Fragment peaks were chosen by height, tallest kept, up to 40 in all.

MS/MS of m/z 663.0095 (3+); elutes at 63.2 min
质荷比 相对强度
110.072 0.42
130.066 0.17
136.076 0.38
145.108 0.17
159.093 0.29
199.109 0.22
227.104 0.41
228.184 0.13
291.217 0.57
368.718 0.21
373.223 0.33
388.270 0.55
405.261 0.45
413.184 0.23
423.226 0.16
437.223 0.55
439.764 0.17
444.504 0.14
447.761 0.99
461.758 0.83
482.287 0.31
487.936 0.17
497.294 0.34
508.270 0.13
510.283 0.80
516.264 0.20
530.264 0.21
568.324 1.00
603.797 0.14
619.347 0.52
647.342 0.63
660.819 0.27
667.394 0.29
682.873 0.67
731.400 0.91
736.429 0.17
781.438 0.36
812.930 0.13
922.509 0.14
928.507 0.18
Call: [iTRAQ4plex]-LDHHPEWFNVYNK[iTRAQ4plex] (99%)
PTMs: an iTRAQ 4-plex tag on the N-terminus and an iTRAQ 4-plex tag on K13
Precursor error: +3.8 ppm
Explained intensity: 57%
Bond coverage: 10 of 12
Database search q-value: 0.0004
From protein: Pterin-4-alpha-carbinolamine dehydratase (PCBD1, P61457)
Location: 60-72
Precursor neutral mass: 1986.007 Da
Stretches of unproven order: L1-D2, P5-E6
Peak annotations:
  110.072 imm H
  136.076 imm Y
  159.093 imm W
  199.109 int PE-CO
  227.104 int PE
  291.217 y1
  373.223 b2
  405.261 y2
  413.184 int PEW
  437.223 b6^2
  482.287 a3
  510.283 b3
  530.264 b7^2
  568.324 y3
  603.797 b8^2
  619.347 a4
  647.342 b4
  660.819 b9^2
  667.394 y4
  781.438 y5
  928.507 y6

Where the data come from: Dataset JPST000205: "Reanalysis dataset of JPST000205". The sample material stems from Homo sapiens. Recorded for this sample: strain: HCT116; material: cells; health: colorectal cancer; itraq mix: metastatic clone (116, 117) vs non-metastatic parent clone (114, 115). Proteolysis: trypsin. Spectra from LTQ Orbitrap Velos.